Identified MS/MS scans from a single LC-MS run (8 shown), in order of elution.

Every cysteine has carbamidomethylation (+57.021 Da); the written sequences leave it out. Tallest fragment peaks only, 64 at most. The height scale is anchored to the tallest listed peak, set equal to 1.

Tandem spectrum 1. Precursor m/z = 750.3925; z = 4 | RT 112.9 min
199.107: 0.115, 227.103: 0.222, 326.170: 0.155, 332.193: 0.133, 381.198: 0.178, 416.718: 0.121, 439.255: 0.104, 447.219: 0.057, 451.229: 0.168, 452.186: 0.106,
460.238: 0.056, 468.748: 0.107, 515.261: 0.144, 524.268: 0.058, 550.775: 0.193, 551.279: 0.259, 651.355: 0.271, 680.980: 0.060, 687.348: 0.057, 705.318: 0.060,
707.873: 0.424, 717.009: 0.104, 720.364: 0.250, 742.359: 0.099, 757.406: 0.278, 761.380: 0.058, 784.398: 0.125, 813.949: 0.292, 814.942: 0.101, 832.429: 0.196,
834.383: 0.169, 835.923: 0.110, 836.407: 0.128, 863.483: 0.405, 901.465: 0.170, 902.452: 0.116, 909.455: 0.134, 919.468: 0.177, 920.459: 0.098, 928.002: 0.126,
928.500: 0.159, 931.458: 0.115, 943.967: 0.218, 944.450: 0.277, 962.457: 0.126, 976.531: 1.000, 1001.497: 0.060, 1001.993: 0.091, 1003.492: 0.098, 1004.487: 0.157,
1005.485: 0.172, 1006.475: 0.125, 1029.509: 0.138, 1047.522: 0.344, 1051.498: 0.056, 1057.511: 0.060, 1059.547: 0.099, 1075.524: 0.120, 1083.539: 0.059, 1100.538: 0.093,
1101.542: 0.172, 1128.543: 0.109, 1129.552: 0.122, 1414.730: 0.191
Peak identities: 199.11 is internal PE-28, 227.10 is internal PE, 326.17 is internal PEV, 332.19 is y3, 381.20 is b7(2+), 416.72 is b8(2+), 439.26 is internal PEVL, 447.22 is y4, 451.23 is b9-18(2+), 452.19 is internal HENA, 460.24 is b9(2+), 515.26 is b10-18(2+), 524.27 is b10(2+), 651.36 is y17(3+), 707.87 is y12(2+), 757.41 is y13(2+), 813.95 is y14(2+), 832.43 is b8, 863.48 is y15(2+), 919.47 is b9, 928.00 is y16(2+), 928.50 is y16(2+) iso1, 976.53 is y17(2+), 1029.51 is b10-18, 1047.52 is b10, 1414.73 is y12
Candidate sequences: {"PAVIHENASQPEVLVPIRLDMEIDGQK": "good"}
Theoretical neutral mass: 2997.5594 Da
Species: Homo sapiens

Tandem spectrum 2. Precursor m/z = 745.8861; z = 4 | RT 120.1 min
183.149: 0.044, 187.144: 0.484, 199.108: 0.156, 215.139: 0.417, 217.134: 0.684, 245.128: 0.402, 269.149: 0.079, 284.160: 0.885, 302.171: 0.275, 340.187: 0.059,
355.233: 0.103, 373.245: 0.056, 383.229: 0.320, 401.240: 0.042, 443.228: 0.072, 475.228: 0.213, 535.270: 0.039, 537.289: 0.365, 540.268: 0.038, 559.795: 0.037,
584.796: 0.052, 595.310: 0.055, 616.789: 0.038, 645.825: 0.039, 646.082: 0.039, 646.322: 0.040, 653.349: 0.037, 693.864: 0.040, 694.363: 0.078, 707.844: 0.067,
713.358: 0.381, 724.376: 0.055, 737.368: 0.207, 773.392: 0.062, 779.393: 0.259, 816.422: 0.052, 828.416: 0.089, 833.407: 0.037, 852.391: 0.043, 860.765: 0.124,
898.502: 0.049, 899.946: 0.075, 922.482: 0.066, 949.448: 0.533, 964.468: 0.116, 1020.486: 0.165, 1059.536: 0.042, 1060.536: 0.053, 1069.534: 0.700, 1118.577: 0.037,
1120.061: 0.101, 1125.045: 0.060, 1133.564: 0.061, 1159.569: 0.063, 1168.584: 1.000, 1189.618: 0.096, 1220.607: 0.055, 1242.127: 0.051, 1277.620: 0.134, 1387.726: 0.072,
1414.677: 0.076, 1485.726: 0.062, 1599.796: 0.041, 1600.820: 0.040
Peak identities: 187.14 is a2, 199.11 is internal PT, 215.14 is b2, 217.13 is internal PF-28, 245.13 is internal PF, 269.15 is y4(2+), 284.16 is b3-18, 302.17 is b3, 340.19 is internal PLE, 373.25 is a4, 383.23 is b4-18, 401.24 is b4, 443.23 is internal PFPT, 475.23 is y8(2+), 537.29 is y4, 540.27 is internal PLEAE, 653.35 is internal PLEAEI, 707.84 is y13(2+), 713.36 is y20(3+), 737.37 is y6, 779.39 is y22(3+), 828.42 is y23(3+), 852.39 is y7, 860.77 is y24(3+), 899.95 is y17(2+), 949.45 is y8, 964.47 is y18(2+), 1020.49 is y9, 1060.54 is y20-18(2+), 1069.53 is y20(2+), 1120.06 is y21(2+), 1133.56 is y10, 1168.58 is y22(2+), 1220.61 is y11, 1242.13 is y23(2+), 1277.62 is y12, 1414.68 is y13, 1485.73 is y14
Candidate sequences: {"TLSVPFPTPLEAEIAHGSLAPDAEPHQR": "firm"}
Theoretical neutral mass: 2979.5090 Da
Species: Homo sapiens

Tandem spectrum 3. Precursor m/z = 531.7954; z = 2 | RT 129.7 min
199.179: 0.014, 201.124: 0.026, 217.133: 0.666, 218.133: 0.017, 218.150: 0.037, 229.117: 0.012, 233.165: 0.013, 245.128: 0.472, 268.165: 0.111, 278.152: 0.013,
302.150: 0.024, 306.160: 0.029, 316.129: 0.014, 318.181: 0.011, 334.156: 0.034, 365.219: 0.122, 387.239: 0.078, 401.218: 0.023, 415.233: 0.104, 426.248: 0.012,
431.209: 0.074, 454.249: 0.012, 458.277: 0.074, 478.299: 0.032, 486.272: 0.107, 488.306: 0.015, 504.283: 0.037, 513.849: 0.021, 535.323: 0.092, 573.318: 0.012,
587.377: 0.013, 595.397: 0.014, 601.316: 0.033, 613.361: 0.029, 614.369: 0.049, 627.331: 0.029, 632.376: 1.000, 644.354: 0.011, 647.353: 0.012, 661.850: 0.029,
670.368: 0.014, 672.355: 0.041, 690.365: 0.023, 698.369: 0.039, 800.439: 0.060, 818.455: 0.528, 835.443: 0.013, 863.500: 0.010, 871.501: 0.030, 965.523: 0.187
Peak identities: 201.12 is y2-17, 217.13 is a2, 218.15 is y2, 245.13 is b2, 268.17 is y5(2+), 306.16 is internal FW-28, 318.18 is internal GLF, 334.16 is internal FW, 365.22 is y3, 401.22 is y7-17(2+), 415.23 is internal PGLF, 431.21 is b3, 478.30 is y4, 486.27 is internal PGLFA, 535.32 is y5, 632.38 is y6, 670.37 is a6, 698.37 is b6, 818.46 is y7, 965.52 is y8
Candidate sequences: {"PFWPGLFAK": "firm"}
Theoretical neutral mass: 1061.5698 Da
Species: Homo sapiens

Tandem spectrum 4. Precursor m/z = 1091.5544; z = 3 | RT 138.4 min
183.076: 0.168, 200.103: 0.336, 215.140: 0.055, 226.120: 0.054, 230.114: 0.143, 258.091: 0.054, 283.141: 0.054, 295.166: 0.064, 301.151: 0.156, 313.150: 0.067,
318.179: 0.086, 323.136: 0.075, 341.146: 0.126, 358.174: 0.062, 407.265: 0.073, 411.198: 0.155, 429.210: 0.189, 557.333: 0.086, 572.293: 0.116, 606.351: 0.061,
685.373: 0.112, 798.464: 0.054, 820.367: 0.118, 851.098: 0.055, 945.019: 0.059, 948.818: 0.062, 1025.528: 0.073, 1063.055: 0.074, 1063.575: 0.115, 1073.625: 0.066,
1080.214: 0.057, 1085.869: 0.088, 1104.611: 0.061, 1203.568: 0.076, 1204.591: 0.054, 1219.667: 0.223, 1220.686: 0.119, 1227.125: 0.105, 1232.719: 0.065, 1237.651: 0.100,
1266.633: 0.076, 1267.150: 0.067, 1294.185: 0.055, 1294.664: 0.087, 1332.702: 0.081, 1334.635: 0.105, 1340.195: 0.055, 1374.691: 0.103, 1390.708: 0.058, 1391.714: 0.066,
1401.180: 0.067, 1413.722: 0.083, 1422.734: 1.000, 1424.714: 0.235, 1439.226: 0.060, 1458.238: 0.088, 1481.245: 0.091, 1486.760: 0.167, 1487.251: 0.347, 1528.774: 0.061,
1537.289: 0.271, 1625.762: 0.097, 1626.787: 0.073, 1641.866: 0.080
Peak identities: 183.08 is b2-17, 200.10 is b2, 215.14 is internal LT, 226.12 is internal GAP, 230.11 is internal QT, 258.09 is internal PC, 283.14 is b3-18, 295.17 is y2, 301.15 is b3, 341.15 is b4-17, 358.17 is b4, 411.20 is b5-18, 429.21 is b5, 606.35 is y5, 1063.06 is y18(2+), 1085.87 is p-17(3+), 1204.59 is b22-17(2+), 1219.67 is y10, 1237.65 is y21(2+), 1294.19 is y22(2+), 1374.69 is y12-17, 1391.71 is y12, 1413.72 is y24-18(2+), 1422.73 is y24(2+), 1439.23 is b26(2+), 1458.24 is y25(2+), 1481.25 is b27-17(2+), 1486.76 is y26(2+), 1487.25 is y26(2+) iso1, 1528.77 is y27-17(2+), 1537.29 is y27(2+), 1641.87 is y14
Candidate sequences: {"AQTGAPCLSFDIVRDHLGDNRTELPLTLY": "good"}
Theoretical neutral mass: 3271.6296 Da
Species: Homo sapiens

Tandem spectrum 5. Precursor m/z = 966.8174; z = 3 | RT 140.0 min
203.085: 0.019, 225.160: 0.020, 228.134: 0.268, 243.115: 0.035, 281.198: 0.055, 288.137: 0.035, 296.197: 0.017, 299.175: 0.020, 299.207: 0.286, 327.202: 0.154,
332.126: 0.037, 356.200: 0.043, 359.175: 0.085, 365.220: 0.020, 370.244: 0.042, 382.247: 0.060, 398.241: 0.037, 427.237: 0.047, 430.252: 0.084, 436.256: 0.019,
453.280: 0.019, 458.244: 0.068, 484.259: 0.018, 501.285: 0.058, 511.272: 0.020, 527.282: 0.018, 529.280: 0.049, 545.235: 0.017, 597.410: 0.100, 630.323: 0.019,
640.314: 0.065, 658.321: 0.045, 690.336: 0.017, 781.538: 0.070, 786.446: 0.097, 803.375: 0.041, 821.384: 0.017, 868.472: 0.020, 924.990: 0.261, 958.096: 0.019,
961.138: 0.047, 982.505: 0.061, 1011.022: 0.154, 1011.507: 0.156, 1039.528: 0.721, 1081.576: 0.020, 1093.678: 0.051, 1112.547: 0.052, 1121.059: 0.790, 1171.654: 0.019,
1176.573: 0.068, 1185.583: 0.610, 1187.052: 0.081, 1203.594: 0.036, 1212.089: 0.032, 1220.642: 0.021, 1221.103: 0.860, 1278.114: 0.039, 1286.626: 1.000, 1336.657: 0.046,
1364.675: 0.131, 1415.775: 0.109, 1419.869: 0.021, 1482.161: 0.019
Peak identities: 203.09 is internal MA, 228.13 is b3, 288.14 is internal GVM, 299.21 is y5(2+), 327.20 is b4, 332.13 is internal MAQ(deam), 359.18 is internal GVMA, 370.24 is y3-17, 430.25 is a5, 458.24 is b5, 501.29 is a6, 511.27 is b6-18, 529.28 is b6, 597.41 is y5, 640.31 is b7-18, 658.32 is b7, 781.54 is y7, 786.45 is y13(2+), 803.38 is b8-18, 821.38 is b8, 924.99 is y15(2+), 961.14 is p-17(3+), 982.51 is y16(2+), 1011.02 is y17(2+), 1039.53 is y18(2+), 1112.55 is y19-17(2+), 1121.06 is y19(2+), 1171.65 is y10, 1176.57 is y20-18(2+), 1185.58 is y20(2+), 1212.09 is y21-18(2+), 1221.10 is y21(2+), 1278.11 is y22-17(2+), 1286.63 is y22(2+), 1364.68 is y24(2+), 1415.78 is y12
Candidate sequences: {"GLGVMAQ(deam)YGGDNYRPFCTEALPLLVR": "firm"}
Theoretical neutral mass: 2897.4204 Da
Species: Homo sapiens

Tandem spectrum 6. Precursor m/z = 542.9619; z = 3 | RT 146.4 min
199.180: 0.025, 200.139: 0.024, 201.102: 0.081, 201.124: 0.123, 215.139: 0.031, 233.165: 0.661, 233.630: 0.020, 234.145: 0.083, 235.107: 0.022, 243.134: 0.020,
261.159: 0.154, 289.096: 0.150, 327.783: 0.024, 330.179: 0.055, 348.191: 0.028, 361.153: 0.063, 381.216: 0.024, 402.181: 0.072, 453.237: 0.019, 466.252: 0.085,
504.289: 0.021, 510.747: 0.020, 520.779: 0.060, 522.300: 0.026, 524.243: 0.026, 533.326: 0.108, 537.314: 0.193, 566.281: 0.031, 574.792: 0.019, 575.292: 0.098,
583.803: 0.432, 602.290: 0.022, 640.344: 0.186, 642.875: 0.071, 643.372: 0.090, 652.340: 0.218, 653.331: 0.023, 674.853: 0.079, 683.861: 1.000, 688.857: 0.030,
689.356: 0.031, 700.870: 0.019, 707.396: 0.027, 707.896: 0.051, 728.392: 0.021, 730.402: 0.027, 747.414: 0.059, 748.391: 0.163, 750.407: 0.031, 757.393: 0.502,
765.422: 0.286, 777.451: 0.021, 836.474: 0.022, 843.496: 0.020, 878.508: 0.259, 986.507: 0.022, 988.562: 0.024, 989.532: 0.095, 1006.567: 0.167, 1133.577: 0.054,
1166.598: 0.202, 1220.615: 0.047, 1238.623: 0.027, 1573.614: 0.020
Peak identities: 201.12 is internal SL, 233.17 is a2, 234.15 is y2, 235.11 is internal FS, 261.16 is b2, 289.10 is internal CQ, 330.18 is b3-18, 348.19 is b3, 361.15 is internal SLC, 381.22 is y3, 402.18 is internal LCQ, 537.31 is y4, 574.79 is y9-18(2+), 575.29 is y9-17(2+), 583.80 is y9(2+), 640.34 is y10(2+), 652.34 is y5, 674.85 is y11-18(2+), 683.86 is y11(2+), 688.86 is b11-17(2+), 689.36 is b11-17(2+) iso1, 747.41 is y6-18, 757.39 is y12(2+), 765.42 is y6, 878.51 is y7, 988.56 is y8-18, 989.53 is y8-17, 1006.57 is y8, 1166.60 is y9
Candidate sequences: {"LFSLCQLLDRFSK": "firm"}
Theoretical neutral mass: 1625.8599 Da
Species: Homo sapiens

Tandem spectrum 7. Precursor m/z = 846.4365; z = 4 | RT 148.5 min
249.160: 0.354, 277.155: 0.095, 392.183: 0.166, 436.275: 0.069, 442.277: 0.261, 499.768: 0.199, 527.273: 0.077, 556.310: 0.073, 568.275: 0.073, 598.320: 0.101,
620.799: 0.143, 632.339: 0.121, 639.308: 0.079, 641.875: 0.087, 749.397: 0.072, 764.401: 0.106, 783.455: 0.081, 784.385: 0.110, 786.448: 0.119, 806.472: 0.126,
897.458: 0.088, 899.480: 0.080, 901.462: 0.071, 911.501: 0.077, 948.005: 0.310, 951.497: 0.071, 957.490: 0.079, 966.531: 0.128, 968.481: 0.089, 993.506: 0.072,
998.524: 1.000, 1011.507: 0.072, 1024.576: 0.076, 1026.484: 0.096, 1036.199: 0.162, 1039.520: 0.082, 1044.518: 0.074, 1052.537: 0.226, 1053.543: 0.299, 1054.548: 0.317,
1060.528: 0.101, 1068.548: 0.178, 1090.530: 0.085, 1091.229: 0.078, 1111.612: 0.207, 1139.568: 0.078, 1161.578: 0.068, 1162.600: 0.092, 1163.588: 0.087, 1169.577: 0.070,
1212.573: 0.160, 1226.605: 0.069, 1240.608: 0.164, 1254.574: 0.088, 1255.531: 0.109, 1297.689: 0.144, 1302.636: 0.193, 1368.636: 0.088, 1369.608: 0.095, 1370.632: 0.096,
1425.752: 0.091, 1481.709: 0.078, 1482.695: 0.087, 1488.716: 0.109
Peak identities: 249.16 is a2, 277.16 is b2, 392.18 is b3, 499.77 is y9(2+), 556.31 is y10(2+), 598.32 is internal PSLTAQ, 632.34 is y17(3+), 784.39 is b13-18(2+), 786.45 is y7, 899.48 is y16(2+), 948.01 is y17(2+), 998.52 is y9, 1036.20 is y27(3+), 1111.61 is y10, 1297.69 is y11, 1302.64 is b11, 1425.75 is y12, 1488.72 is b12
Candidate sequences: {"LYDLVM(ox)THALEWPSLTAQWLPDVTRPEGK": "good"}
Theoretical neutral mass: 3381.7067 Da
Species: Homo sapiens

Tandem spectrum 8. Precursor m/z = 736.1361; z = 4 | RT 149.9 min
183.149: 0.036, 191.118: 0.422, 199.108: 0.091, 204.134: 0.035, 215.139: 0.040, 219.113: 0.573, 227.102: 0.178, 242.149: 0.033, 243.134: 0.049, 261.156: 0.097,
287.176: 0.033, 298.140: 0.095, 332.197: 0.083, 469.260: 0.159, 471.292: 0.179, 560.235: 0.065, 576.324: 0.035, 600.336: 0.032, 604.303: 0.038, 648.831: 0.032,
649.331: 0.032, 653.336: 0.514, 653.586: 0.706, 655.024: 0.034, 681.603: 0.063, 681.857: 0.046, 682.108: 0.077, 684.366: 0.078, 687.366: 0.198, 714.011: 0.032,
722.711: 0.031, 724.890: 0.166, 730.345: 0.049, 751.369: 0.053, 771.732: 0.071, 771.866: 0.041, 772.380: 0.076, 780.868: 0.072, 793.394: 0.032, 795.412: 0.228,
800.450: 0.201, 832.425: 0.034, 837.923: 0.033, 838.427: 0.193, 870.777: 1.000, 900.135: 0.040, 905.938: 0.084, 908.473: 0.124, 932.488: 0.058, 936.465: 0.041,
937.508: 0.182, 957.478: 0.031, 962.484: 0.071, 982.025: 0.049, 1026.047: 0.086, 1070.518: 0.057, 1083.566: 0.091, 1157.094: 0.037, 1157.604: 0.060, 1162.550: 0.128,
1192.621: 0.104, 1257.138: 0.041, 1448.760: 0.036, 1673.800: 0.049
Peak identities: 191.12 is a2, 199.11 is internal PE-28, 204.13 is y2, 215.14 is internal TL, 219.11 is b2, 227.10 is internal PE, 261.16 is y3, 298.14 is internal PEA, 332.20 is b3, 469.26 is y9(2+), 471.29 is y5, 560.24 is internal PEAFD, 576.32 is y11(2+), 600.34 is y6, 649.33 is internal PAETLH, 653.34 is y24(4+), 653.59 is y24(4+) iso1, 681.60 is y25(4+), 681.86 is y25(4+) iso1, 682.11 is y25(4+) iso2, 684.37 is y19(3+), 687.37 is y7, 722.71 is y20(3+), 724.89 is y14(2+), 771.73 is y21(3+), 795.41 is y22(3+), 800.45 is y8, 838.43 is y23(3+), 870.78 is y24(3+), 908.47 is y25(3+), 937.51 is y9, 1026.05 is y19(2+), 1083.57 is y20(2+), 1157.09 is y21(2+), 1157.60 is y21(2+) iso1, 1192.62 is y22(2+), 1257.14 is y23(2+), 1448.76 is y14
Candidate sequences: {"AFLPEAFDFIARDPAETLHLSEPLGGK": "firm"}
Theoretical neutral mass: 2940.5022 Da
Species: Homo sapiens

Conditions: The sample was taken from Homo sapiens. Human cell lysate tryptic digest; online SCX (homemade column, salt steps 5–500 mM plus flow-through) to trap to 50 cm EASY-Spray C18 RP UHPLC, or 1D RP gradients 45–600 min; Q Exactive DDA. Sample conditions: run type: fraction series; material: cell lysate tryptic digest; method: 2D SCX-RP UHPLC-MS/MS, long gradients; fraction: SCX 100 mM salt step. Acquired with HCD fragmentation.